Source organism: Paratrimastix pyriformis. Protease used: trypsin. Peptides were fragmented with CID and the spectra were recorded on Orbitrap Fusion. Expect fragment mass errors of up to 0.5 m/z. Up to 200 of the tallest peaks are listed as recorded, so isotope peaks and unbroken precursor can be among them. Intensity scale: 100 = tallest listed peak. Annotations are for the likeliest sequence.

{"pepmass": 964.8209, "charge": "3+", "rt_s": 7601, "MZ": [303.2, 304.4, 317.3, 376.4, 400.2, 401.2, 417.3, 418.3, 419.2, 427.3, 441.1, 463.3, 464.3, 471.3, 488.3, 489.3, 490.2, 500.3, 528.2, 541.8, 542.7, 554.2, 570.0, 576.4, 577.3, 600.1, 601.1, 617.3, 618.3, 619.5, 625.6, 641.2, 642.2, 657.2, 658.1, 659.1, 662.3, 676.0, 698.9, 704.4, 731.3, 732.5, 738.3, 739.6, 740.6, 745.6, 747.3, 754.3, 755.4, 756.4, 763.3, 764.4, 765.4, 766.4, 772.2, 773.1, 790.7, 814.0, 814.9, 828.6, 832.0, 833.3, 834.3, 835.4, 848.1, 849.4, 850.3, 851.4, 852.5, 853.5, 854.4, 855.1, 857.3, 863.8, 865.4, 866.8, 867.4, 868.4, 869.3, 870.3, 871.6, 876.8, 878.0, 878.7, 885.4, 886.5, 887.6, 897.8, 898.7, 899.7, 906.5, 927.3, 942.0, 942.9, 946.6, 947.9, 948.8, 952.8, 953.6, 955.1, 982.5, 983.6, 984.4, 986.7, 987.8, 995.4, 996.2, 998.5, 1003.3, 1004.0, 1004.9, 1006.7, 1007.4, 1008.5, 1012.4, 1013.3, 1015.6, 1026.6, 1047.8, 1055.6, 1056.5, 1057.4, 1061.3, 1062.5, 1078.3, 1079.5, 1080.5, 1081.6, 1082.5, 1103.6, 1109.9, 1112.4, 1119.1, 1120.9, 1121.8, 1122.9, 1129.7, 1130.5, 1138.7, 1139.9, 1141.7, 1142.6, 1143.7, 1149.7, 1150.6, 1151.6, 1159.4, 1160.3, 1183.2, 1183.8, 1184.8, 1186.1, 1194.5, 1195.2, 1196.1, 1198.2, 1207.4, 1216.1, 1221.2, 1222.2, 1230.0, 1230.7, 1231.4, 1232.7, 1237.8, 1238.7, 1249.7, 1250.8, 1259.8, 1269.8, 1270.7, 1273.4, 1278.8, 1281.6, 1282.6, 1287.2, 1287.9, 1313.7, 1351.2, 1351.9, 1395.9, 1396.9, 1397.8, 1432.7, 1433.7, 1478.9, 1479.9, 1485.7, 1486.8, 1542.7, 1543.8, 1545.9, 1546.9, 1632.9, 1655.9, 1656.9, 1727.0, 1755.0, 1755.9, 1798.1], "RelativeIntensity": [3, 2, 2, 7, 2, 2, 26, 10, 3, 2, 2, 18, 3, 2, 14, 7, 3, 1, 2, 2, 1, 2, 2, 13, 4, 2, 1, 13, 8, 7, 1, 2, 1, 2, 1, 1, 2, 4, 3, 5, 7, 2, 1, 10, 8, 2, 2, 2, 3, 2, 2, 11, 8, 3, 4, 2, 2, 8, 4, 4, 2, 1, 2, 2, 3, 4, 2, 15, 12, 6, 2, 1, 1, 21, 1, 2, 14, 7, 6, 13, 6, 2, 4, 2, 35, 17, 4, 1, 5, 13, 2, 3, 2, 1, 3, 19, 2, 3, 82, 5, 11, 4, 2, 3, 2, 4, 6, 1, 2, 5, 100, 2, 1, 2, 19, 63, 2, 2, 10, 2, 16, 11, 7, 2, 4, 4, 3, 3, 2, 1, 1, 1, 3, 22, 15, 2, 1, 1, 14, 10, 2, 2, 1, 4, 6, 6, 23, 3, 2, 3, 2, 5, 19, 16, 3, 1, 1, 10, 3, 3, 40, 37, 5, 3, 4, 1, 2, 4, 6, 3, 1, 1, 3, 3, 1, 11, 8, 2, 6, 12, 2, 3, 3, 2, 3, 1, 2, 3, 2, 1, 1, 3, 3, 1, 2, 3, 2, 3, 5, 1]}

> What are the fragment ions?
376.4 -> y1; 463.3 -> y2; 464.3 -> y2 iso1; 576.4 -> y3; 577.3 -> y3 iso1; 739.6 -> y4; 867.4 -> y5 or b8-H2O; 878.0 -> b17++; 885.4 -> b8; 886.5 -> b8 iso1; 982.5 -> y6; 983.6 -> y6 iso1; 1004.9 -> y17++; 1013.3 -> b20++; 1081.6 -> y7; 1082.5 -> y7 iso1; 1138.7 -> y8; 1139.9 -> y8 iso1; 1159.4 -> b22++; 1232.7 -> y21++; 1237.8 -> y9; 1238.7 -> y9 iso1; 1485.7 -> b14; 1486.8 -> b14 iso1; 1755.0 -> b17

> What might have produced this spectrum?
TTEPVEDIPC[Carbamidomethyl]GNTAGLVGVDQYISK[TMT6plex] 0.99

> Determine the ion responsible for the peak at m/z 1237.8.
The ion observed at m/z 1237.8 is y9. It represents the last 9 residues (VGVDQYISK), charge 1+.

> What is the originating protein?
Elongation factor 2 (PAPYR_8680, A0ABQ8UCI6), residues 501 to 525; it is shared, with other genes numbering 1.

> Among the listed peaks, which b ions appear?
b8, b14, b17, b20 and b22.

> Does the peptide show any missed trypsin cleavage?
No missed cleavages.